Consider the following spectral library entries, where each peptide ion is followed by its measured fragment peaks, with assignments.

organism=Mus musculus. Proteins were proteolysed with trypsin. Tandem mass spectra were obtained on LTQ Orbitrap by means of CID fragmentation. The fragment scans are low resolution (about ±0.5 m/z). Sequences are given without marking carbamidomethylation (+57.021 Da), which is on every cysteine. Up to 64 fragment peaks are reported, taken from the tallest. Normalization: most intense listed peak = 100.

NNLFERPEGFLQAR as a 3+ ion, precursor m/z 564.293
229.10 | 7
325.31 | 3
342.28 | 16 [b3+]
343.42 | 4
428.05 | 3
444.37 | 3
452.40 | 3
456.46 | 4
459.39 | 5
484.53 | 4
487.32 | 3 [y4+]
488.61 | 4
489.36 | 6 [b4+]
493.34 | 5
507.59 | 4
508.46 | 4
526.56 | 5
527.43 | 3
529.03 | 6
530.24 | 6
537.11 | 9 [y9++]
537.97 | 11
538.91 | 4
542.83 | 3
544.08 | 6
546.66 | 7
547.41 | 10
548.59 | 6
550.99 | 5
552.33 | 10
553.22 | 33
554.63 | 6
555.56 | 9
556.35 | 4
577.24 | 3
579.43 | 3
593.20 | 4
594.40 | 3
602.04 | 45 [y10++]
602.97 | 9
607.09 | 3
618.64 | 4
637.51 | 3
640.89 | 5
656.79 | 3
657.70 | 6
661.92 | 3
666.69 | 3
669.29 | 3
675.56 | 100 [y11++]
676.51 | 25
677.47 | 3
683.58 | 3
693.72 | 3
725.21 | 5
732.19 | 56 [y12++]
733.09 | 14
779.12 | 3
789.76 | 3
794.28 | 5
795.16 | 3
902.58 | 3
910.63 | 3
913.60 | 3
Match probability: 99%

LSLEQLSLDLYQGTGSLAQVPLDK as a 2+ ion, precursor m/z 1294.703
472.41 | 95 [y4+]
699.47 | 29 [y6+]
770.69 | 41
1027.63 | 55 [y10+]
1095.81 | 43
1112.86 | 39
1126.37 | 29
1128.75 | 46 [y11+]
1185.80 | 58 [y12+]
1186.90 | 30 [y12+ isotope]
1212.38 | 34
1234.16 | 81
1246.21 | 56
1249.69 | 100
1250.64 | 69
1251.86 | 85
1252.91 | 96
1257.73 | 49 [b11-H2O+]
1258.70 | 64 [b11-NH3+]
1259.62 | 67
1260.52 | 35
1261.92 | 38
1262.62 | 28
1265.54 | 48
1266.76 | 29
1267.87 | 33
1270.43 | 78
1271.31 | 47
1272.19 | 54
1273.61 | 43
1276.66 | 61
1277.87 | 38
1279.56 | 36
1280.67 | 28
1282.77 | 66
1302.88 | 29
1314.43 | 90
1337.63 | 32
1365.27 | 93
1366.75 | 28
1392.39 | 34
1434.07 | 32
1442.38 | 42
1445.88 | 49
1447.32 | 33
1448.35 | 35
1458.82 | 38
1468.38 | 48
1476.78 | 71 [y14+]
1508.17 | 44
1537.73 | 50
1555.42 | 35
1589.90 | 66 [y15+]
1630.57 | 33
1634.55 | 33
1699.13 | 30
1705.14 | 42
1705.89 | 57 [b16+]
1773.87 | 36
1818.00 | 28 [y17+]
1820.68 | 56
1905.05 | 57 [y18+]
1975.89 | 26
1993.01 | 51
Match probability: 90%